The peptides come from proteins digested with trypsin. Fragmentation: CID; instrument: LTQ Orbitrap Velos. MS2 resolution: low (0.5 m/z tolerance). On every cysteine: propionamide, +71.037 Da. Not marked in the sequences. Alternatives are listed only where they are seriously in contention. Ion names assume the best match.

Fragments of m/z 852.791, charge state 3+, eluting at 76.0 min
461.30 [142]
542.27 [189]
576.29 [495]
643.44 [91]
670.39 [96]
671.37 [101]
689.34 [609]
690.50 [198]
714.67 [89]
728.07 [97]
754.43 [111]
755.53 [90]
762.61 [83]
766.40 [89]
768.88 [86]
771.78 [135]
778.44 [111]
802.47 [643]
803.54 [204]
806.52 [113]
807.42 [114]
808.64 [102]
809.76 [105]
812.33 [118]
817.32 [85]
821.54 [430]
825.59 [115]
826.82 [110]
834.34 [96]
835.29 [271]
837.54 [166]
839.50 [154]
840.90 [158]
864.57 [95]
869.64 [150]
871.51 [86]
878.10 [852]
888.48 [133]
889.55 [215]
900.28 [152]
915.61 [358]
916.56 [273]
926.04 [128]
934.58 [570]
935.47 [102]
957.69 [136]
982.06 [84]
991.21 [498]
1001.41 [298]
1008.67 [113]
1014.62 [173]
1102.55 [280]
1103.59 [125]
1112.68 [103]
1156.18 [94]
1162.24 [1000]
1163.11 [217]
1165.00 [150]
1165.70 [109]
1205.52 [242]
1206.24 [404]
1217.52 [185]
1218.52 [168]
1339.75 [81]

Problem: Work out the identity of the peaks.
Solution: 461.30 (y4); 576.29 (y5); 689.34 (y6); 802.47 (y7); 915.61 (y8); 1014.62 (y9); 1339.75 (y12); 670.39 (y12 2+); 728.07 (y13 2+); 778.44 (y14 2+); 835.29 (y15 2+); 957.69 (y17 2+); 542.27 (b5); 643.44 (b6); 817.32 (b7); 888.48 (b8); 1001.41 (b9); 1102.55 (b10); 1217.52 (b11); 771.78 (b14 2+); 821.54 (b15 2+); 878.10 (b16 2+); 934.58 (b17 2+); 991.21 (b18 2+); 1162.24 (b21 2+); 671.37 (y6-H2O); 982.06 (b18-H2O 2+); 690.50 (y6 M+1); 803.54 (y7 M+1); 1103.59 (b10 M+1); 1218.52 (b11 M+1)

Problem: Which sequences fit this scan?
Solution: NLNSLTCALTDPLDVILIDNLSK, very strong, 99%

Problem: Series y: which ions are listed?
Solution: y4, y5, y6, y7, y8, y9, y12, y13, y14, y15 and y17.